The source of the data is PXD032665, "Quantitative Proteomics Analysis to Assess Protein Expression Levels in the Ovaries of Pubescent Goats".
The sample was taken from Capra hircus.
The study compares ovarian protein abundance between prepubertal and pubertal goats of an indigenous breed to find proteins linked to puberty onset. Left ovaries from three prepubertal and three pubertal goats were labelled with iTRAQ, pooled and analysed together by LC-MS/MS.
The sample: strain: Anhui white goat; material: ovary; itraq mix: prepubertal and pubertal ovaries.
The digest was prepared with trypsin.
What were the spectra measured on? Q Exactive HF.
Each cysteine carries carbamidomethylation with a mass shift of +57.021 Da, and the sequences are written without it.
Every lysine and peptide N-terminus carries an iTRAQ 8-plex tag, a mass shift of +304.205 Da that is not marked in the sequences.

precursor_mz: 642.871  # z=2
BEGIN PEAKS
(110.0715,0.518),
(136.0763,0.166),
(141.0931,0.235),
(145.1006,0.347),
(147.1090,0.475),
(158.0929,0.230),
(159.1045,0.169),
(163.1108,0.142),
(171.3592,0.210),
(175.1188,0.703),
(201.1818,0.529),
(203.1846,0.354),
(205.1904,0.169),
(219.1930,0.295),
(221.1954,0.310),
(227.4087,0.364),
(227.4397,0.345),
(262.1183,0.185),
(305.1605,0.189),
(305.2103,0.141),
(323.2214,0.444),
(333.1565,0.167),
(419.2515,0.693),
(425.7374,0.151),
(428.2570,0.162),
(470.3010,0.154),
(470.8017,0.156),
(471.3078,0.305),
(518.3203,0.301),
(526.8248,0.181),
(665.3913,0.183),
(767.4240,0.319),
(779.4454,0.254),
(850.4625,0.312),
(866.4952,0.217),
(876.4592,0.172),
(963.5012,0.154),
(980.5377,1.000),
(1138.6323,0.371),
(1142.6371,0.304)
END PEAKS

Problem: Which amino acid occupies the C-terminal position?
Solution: The residue is arginine (R).

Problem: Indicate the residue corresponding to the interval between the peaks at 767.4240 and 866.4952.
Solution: Spacing 99.0712 -> valine (V), residue mass 99.0684.

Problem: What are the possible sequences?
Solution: {"NVFNALFR": "99%"}

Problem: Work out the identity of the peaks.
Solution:
mz,ion
158.0929,y1-NH3
175.1188,y1
305.1605,y2-NH3
305.2103,tag ion
333.1565,int. FNA
419.2515,b1
518.3203,b2
665.3913,b3
767.4240,y6
779.4454,b4
850.4625,b5
866.4952,y7

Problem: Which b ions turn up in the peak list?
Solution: b1, b2, b3, b4 and b5.

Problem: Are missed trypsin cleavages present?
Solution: It has none.